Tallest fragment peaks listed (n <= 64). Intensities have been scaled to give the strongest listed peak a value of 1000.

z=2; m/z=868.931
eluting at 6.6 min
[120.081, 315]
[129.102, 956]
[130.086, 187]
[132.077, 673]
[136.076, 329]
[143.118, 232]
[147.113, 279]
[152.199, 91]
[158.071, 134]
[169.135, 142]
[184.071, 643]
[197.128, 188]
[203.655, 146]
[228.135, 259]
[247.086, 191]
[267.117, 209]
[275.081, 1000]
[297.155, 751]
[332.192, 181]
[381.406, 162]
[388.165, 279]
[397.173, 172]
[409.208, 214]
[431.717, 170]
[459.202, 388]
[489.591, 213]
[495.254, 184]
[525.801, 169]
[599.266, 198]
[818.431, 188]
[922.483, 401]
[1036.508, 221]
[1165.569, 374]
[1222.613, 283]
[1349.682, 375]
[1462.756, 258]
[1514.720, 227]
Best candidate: (cam)-GC(cam)IAIENPILSSYDK
P(correct): 0.45
Other candidates: (cam)-GC(cam)IAIENPLLSSYDK, 0.45
The sequence fits with Ile and with Leu.
Neutral mass: 1735.847 Da
Annotation for the leading candidate:
  275.081 b2
  129.102 y1-18
  922.483 y8
  459.202 b4
  1349.682 y12
  1165.569 y10
  136.076 immonium Y
  147.113 y1
  388.165 b3
  1462.756 y13
  1036.508 y9
  599.266 y5
  247.086 a2
  130.086 y1-17

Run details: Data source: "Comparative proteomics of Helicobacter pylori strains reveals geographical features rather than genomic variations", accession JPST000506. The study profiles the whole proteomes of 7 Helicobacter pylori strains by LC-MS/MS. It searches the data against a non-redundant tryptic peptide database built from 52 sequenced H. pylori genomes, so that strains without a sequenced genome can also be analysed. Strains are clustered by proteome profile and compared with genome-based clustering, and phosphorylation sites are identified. Sample conditions: organism: Helicobacter pylori. Cleavage enzyme: trypsin.